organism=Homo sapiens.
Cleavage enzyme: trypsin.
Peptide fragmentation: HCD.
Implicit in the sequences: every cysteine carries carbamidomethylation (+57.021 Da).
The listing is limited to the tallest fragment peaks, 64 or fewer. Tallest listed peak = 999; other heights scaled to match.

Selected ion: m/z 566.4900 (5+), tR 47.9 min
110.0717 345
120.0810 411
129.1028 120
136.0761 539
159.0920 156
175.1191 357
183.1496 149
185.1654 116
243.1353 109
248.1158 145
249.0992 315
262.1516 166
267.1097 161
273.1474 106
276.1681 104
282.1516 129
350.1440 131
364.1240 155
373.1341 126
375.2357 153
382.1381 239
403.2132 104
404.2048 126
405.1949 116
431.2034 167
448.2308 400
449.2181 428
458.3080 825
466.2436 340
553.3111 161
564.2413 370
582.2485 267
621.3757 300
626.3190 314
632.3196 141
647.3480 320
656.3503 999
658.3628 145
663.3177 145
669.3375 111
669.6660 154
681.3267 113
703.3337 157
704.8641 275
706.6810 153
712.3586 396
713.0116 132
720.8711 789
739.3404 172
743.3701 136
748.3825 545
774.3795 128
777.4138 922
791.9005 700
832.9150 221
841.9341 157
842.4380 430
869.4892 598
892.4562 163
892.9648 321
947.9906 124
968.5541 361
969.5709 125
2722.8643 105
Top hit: (-17.03)-QHTVPLEEQTELESERLWQHVTR (prob. 0.90)
Molecular formula: C123H190N36O41
Monoisotopic mass: 2827.3889 Da
Mass error: +8.7 ppm
Share of listed intensity explained: 38%
Bond coverage: 11 of 22
Neutral mass: 2827.414 Da
Peak annotations: {"y1": 175.12, "y2": 276.17, "y3": 375.24, "y10^2": 656.35, "y11^2": 720.87, "y12^2": 777.41, "y13^2": 841.93, "y14^2": 892.46, "b2": 249.10, "b3": 350.14, "b4": 449.22, "y10-H2O^2": 647.35, "y11-NH3^2": 712.36, "b4-H2O": 431.20, "internal-QHVT": 466.24, "H immonium": 110.07, "W immonium": 159.09, "y14^2 iso1": 892.96}